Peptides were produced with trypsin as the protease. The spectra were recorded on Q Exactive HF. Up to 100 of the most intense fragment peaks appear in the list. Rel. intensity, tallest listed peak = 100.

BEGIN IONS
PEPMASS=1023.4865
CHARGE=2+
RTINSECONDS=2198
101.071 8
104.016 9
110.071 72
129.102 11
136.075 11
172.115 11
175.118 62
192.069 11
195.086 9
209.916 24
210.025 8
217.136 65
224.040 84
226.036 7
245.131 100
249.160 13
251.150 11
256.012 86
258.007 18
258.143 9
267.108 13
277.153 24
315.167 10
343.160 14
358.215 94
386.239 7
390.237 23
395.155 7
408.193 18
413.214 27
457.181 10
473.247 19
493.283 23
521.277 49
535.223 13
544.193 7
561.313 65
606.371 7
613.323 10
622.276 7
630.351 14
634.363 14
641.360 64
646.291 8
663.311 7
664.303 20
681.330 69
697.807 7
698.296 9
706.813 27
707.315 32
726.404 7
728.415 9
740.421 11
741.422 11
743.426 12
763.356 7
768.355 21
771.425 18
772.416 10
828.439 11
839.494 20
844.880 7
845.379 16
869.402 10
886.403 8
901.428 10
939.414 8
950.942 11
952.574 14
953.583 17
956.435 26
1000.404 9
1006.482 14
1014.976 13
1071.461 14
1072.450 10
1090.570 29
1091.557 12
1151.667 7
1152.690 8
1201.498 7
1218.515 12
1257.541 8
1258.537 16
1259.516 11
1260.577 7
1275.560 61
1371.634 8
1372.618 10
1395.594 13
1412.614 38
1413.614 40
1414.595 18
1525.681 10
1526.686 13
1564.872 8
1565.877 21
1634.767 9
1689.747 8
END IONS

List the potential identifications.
{"MIIYLHGFDSTSPGNHEK": "firm, 99%"}

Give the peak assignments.
110.071: Imm-H
129.102: y1-H2O
136.075: Imm-Y
195.086: internal HG
217.136: a2
245.131: b2
249.160: internal IY-CO
251.150: internal LH
258.143: y2-H2O
267.108: internal HE
277.153: internal IY
343.160: internal TSPG
358.215: b3
390.237: internal IIY
413.214: y3
457.181: internal HGFD
493.283: a4
521.277: b4
535.223: internal PGNHE
634.363: b5
663.311: y6-H2O
664.303: y6-NH3
681.330: y6
697.807: y13-H2O^2+
698.296: y13-NH3^2+
706.813: y13^2+
707.315: y13^2+ iso1
743.426: a6
763.356: y14^2+
768.355: y7
771.425: b6
828.439: b7
844.880: y15^2+
869.402: y8
901.428: y16^2+
939.414: y9-NH3
956.435: y9
1014.976: precursor-NH3^2+
1071.461: y10
1201.498: y11-NH3
1218.515: y11
1257.541: y12-H2O
1258.537: y12-NH3
1275.560: y12
1395.594: y13-NH3
1412.614: y13
1413.614: y13 iso1
1525.681: y14
1526.686: y14 iso1

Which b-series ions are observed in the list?
b2, b3, b4, b5, b6 and b7.

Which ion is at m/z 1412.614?
The signal at m/z 1412.614 is annotated y13: the last 13 residues (HGFDSTSPGNHEK), charge 1+.